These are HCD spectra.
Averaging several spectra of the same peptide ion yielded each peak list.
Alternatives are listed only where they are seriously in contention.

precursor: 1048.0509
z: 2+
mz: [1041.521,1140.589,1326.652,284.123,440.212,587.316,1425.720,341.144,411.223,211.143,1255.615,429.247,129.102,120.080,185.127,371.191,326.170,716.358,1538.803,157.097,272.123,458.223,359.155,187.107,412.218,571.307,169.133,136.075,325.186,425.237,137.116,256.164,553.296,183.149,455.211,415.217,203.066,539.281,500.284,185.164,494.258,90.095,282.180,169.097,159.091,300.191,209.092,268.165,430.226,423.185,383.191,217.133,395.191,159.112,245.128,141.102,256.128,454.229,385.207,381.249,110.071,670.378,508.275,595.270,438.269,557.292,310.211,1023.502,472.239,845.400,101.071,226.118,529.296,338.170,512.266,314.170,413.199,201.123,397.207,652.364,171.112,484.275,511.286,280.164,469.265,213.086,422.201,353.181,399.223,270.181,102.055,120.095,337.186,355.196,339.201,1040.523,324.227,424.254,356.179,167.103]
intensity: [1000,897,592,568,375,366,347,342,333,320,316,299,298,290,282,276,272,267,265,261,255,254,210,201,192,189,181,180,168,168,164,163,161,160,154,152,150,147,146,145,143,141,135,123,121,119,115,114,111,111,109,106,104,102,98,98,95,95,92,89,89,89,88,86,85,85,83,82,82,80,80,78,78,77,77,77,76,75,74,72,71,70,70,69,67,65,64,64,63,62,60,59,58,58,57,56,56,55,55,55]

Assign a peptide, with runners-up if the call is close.
1) VGVDSVLVADVPVEESAPFR[Label:13C(6)15N(4)] - secure

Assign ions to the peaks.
{"y1": 185.127, "y3": 429.247, "y4": 500.284, "y5": 587.316, "y6": 716.358, "y7": 845.400, "y9": 1041.521, "y10": 1140.589, "y11": 1255.615, "y12": 1326.652, "y13": 1425.720, "y14": 1538.803, "b2": 157.097, "b3": 256.164, "b4": 371.191, "b5": 458.223, "b6": 557.292, "b7": 670.378, "y3-NH3": 412.218, "y9-H2O": 1023.502, "b4-H2O": 353.181, "b5-H2O": 440.212, "b6-H2O": 539.281, "b7-H2O": 652.364, "a2": 129.102, "a5": 430.226, "a6": 529.296, "int. AP-CO": 141.102, "int. SV-CO": 159.112, "int. AP": 169.097, "int. VA": 171.112, "int. SV": 187.107, "int. DS": 203.066, "int. PF-CO": 217.133, "int. PF": 245.128, "int. SAP": 256.128, "int. GVD": 272.123, "int. SVL-H2O": 282.180, "int. SVL": 300.191, "int. PVE": 326.170, "int. GVDS": 359.155, "int. ADVP": 383.191, "int. VADV": 385.207, "int. LVAD": 399.223, "int. DVPV": 411.223, "int. DSVL": 415.217, "int. VPVE": 425.237, "int. PVEE": 455.211, "immonium E": 102.055, "immonium F": 120.080}

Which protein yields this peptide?
Tryptophan synthase alpha chain (trpA, P0A877), residues 121 to 140.

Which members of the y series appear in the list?
y1, y3, y4, y5, y6, y7, y9, y10, y11, y12, y13 and y14.

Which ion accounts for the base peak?
m/z 1041.521 is labelled y9, which refers to the last 9 residues (PVEESAPFR), charge 1+.

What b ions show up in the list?
b2, b3, b4, b5, b6 and b7.